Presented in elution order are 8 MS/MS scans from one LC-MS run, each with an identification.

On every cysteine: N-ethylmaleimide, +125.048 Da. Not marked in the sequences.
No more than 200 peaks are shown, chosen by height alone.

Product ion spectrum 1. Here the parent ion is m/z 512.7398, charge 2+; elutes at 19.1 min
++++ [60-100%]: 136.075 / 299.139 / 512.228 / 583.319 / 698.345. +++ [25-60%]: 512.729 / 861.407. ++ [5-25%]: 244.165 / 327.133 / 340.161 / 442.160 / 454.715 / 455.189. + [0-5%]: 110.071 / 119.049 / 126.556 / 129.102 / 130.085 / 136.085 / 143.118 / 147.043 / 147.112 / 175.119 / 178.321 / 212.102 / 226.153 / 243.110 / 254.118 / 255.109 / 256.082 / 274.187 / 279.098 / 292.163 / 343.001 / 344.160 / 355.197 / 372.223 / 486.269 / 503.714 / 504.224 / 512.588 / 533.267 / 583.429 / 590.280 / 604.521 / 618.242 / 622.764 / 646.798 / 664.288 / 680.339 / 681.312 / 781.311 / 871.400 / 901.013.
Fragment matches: 147.112 = y1 +K | 244.165 = y2 +P | 372.223 = y3 +Q | 486.269 = y4 +N | 583.319 = y5 +P | 292.163 = y5++ | 698.345 = y6 +D | 861.407 = y7 +Y | 327.133 = b2 +YY | 442.160 = b3 +D | 781.311 = b6 +PNQ | 129.102 = y1-H2O | 130.085 = y1-NH3 | 226.153 = y2-H2O | 355.197 = y3-NH3 | 680.339 = y6-H2O | 681.312 = y6-NH3 | 299.139 = a2 | 504.224 = precursor-NH3++ | 212.102 = int PN | 243.110 = int NQ | 279.098 = int YD | 340.161 = int PNQ | 455.189 = int DPNQ | 136.075 = immonium Y
Suggested sequence: YYDPNQPK
Est. probability: 0.99
Modified residues: none
Explained intensity: 75%
Bond coverage: 7 of 7
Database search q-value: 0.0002
Stretches of unproven order: none

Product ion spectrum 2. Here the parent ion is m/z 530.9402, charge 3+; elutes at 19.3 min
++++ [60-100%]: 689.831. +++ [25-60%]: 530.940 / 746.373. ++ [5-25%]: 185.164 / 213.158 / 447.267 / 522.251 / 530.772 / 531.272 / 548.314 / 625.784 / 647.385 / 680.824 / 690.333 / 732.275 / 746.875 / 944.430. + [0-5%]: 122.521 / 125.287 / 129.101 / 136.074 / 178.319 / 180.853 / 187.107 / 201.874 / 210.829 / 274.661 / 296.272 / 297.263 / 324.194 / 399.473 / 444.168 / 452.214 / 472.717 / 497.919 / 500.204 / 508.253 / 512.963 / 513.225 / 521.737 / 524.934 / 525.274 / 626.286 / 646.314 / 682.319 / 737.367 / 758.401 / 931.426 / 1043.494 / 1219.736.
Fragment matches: 447.267 = y4 | 548.314 = y5 +T | 274.661 = y5++ | 647.385 = y6 +V | 324.194 = y6++ | 646.314 = y11++ | 689.831 = y12++ +S | 746.373 = y13++ +L | 497.919 = y13+++ | 213.158 = b2 +VL | 944.430 = b8 | 472.717 = b8++ | 1043.494 = b9 +V | 522.251 = b9++ | 129.101 = y1-H2O | 680.824 = y12-H2O++ | 737.367 = y13-H2O++ | 185.164 = a2 | 524.934 = precursor-H2O+++ | 530.940 = precursor+++ | 531.272 = precursor+++ isotope | 690.333 = y12++ isotope | 746.875 = y13++ isotope
Suggested sequence: VLSERDEDVTSGRK
Est. probability: 0.90
Modified residues: none
Explained intensity: 77%
Bond coverage: 6 of 13
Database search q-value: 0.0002
Stretches of unproven order: E4-D8, S11-K14

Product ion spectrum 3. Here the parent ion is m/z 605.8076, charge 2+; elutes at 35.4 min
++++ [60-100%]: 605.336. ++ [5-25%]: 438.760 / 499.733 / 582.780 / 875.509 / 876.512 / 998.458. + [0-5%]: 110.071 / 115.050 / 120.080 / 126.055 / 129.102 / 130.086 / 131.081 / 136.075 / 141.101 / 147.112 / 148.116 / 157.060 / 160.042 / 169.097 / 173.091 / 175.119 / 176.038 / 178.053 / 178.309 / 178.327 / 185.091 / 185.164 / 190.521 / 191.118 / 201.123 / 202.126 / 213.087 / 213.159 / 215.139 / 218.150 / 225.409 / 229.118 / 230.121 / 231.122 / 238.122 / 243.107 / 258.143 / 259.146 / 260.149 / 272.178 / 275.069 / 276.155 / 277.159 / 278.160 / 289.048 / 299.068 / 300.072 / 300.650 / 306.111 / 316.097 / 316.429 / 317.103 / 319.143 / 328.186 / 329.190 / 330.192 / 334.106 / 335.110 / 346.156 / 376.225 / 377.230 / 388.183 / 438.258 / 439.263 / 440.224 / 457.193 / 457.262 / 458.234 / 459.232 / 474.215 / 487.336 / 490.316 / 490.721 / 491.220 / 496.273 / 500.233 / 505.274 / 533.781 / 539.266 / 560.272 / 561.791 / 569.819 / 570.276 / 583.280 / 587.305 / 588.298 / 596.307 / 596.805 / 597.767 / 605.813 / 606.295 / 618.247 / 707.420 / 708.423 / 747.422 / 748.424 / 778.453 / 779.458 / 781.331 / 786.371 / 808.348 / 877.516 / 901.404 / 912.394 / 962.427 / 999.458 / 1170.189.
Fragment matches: 147.112 = y1 +K | 218.150 = y2 +A | 786.371 = y6 | 901.404 = y7 +D | 998.458 = y8 +P | 499.733 = y8++ | 213.159 = b2 +IV | 129.102 = y1-H2O | 130.086 = y1-NH3 | 201.123 = y2-NH3 | 490.721 = y8-H2O++ | 491.220 = y8-NH3++ | 185.164 = a2 | 596.805 = precursor-H2O++ | 618.247 = int PDNYQ | 136.075 = immonium Y | 148.116 = y1 isotope | 500.233 = y8++ isotope | 999.458 = y8 isotope
Suggested sequence: IVPDNYQYAK
Est. probability: 0.95
Modified residues: none
Explained intensity: 15%
Bond coverage: 5 of 9
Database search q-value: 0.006
Stretches of unproven order: I1-V2, N5-Y8

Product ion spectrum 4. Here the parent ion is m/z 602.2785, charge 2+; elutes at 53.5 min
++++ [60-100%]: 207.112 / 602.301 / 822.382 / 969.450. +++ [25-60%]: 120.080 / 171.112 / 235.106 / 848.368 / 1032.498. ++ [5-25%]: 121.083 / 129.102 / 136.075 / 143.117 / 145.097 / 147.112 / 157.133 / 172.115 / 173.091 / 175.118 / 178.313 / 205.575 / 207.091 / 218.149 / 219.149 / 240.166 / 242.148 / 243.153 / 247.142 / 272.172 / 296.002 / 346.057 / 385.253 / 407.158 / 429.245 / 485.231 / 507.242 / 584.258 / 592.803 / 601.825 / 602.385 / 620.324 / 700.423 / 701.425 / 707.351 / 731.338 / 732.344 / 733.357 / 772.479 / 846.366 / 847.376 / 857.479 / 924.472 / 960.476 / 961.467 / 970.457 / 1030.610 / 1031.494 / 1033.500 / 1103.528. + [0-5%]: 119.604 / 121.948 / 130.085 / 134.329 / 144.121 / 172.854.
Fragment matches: 147.112 = y1 +K | 218.149 = y2 +A | 507.242 = y5 +SSD | 620.324 = y6 +I | 707.351 = y7 +S | 822.382 = y8 +D | 969.450 = y9 +F | 485.231 = y9++ | 235.106 = b2 +SF | 129.102 = y1-H2O | 130.085 = y1-NH3 | 207.112 = a2 | 120.080 = immonium F | 121.083 = immonium F isotope | 970.457 = y9 isotope
Suggested sequence: SFFDSISSDAK
Est. probability: 0.99
Modified residues: none
Explained intensity: 41%
Bond coverage: 7 of 10
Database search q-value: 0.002
Stretches of unproven order: S1-F2, S7-D9

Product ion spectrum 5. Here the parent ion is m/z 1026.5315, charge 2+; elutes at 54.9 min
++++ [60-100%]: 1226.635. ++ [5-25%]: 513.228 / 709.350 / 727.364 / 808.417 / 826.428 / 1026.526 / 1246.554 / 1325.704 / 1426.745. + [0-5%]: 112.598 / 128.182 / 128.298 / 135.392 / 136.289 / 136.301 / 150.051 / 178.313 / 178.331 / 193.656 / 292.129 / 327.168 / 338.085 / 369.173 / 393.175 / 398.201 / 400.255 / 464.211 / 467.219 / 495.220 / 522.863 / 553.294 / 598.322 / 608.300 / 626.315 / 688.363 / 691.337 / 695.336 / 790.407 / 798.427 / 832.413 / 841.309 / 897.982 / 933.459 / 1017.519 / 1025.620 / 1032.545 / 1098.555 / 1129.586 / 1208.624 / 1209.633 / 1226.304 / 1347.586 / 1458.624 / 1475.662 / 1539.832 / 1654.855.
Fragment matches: 688.363 = y7 | 832.413 = y9 +GS | 933.459 = y10 +T | 1032.545 = y11 +V | 1129.586 = y12 +P | 1226.635 = y13 +P | 1325.704 = y14 +V | 1426.745 = y15 +T | 1539.832 = y16 +L | 1654.855 = y17 +D | 327.168 = b4 | 398.201 = b5 +A | 513.228 = b6 +D | 626.315 = b7 +L | 727.364 = b8 +T | 826.428 = b9 +V | 1208.624 = y13-H2O | 495.220 = b6-H2O | 608.300 = b7-H2O | 709.350 = b8-H2O | 808.417 = b9-H2O | 598.322 = a7 | 1017.519 = precursor-H2O++ | 1026.526 = precursor++ | 1209.633 = y13-H2O isotope
Suggested sequence: PGTAADLTVPPVTGSPAQASSK
Est. probability: 0.99
Modified residues: none
Explained intensity: 81%
Bond coverage: 11 of 21
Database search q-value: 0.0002
Stretches of unproven order: P1-A4, G14-S15, P16-K22

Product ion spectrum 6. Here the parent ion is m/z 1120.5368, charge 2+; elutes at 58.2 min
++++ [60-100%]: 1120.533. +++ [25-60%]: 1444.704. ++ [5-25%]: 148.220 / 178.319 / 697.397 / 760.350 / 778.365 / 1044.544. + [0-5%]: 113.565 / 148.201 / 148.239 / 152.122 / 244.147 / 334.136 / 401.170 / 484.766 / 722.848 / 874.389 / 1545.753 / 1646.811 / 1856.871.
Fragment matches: 697.397 = y7 | 1044.544 = y10 +PSY | 1444.704 = y14 | 722.848 = y14++ | 1545.753 = y15 +T | 1646.811 = y16 +T | 334.136 = b3-H2O | 778.365 = b7-H2O | 1120.533 = precursor++
Suggested sequence: SYTLETTPSTDPSYPPSALGR
Est. probability: 0.90
Modified residues: none
Explained intensity: 79%
Bond coverage: 5 of 20
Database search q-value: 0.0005
Stretches of unproven order: S1-E5, P8-D11, P12-Y14, P15-R21

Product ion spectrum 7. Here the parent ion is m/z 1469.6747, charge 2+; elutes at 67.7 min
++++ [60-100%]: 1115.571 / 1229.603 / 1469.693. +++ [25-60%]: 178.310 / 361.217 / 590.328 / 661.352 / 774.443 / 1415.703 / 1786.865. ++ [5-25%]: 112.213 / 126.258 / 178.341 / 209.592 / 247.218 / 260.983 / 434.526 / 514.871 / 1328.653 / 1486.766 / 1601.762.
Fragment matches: 361.217 = y3 +SVR | 590.328 = y5 +TQ | 661.352 = y6 +A | 774.443 = y7 +L | 1115.571 = y10 +PED | 1229.603 = y11 +N | 1328.653 = y12 +V | 1415.703 = y13 +S | 1486.766 = y14 +A | 1601.762 = y15 +D | 1786.865 = y17 +GQ
Suggested sequence: SLVGDSMGGGYGAGQDASVNPEDLATQSVR
Est. probability: 0.90
Modified residues: none
Explained intensity: 67%
Bond coverage: 11 of 29
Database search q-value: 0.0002
Stretches of unproven order: S1-A13, G14-Q15, P21-D23, T26-Q27, S28-R30

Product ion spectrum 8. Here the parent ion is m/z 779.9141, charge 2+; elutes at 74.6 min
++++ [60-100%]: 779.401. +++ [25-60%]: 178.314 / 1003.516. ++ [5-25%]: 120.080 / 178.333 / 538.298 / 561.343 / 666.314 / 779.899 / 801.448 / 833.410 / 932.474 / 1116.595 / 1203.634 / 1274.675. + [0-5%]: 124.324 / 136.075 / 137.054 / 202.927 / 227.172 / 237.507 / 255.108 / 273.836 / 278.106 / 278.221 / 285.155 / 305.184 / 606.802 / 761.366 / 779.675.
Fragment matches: 305.184 = y3 +TGK | 833.410 = y7 | 932.474 = y8 +V | 1003.516 = y9 +A | 1116.595 = y10 +I | 1203.634 = y11 +S | 1274.675 = y12 +A | 285.155 = b3 +GIN | 538.298 = b6-H2O
Suggested sequence: GINASIAVWQDVTGK
Est. probability: 0.99
Modified residues: none
Explained intensity: 36%
Bond coverage: 7 of 14
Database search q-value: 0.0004
Stretches of unproven order: G1-N3, W9-V12, T13-K15

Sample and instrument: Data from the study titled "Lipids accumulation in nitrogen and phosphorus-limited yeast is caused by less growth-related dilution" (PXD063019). Organisms in this study: Yarrowia lipolytica and Rhodotorula toruloides. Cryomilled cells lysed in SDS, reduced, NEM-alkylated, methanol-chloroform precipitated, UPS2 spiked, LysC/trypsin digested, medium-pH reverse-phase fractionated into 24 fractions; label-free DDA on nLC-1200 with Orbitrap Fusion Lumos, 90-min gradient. Recorded for this sample: strain: IFO0880; material: cells; method: label-free data-dependent acquisition, Orbitrap Fusion Lumos. Proteins were digested with trypsin. The method of fragmentation was HCD.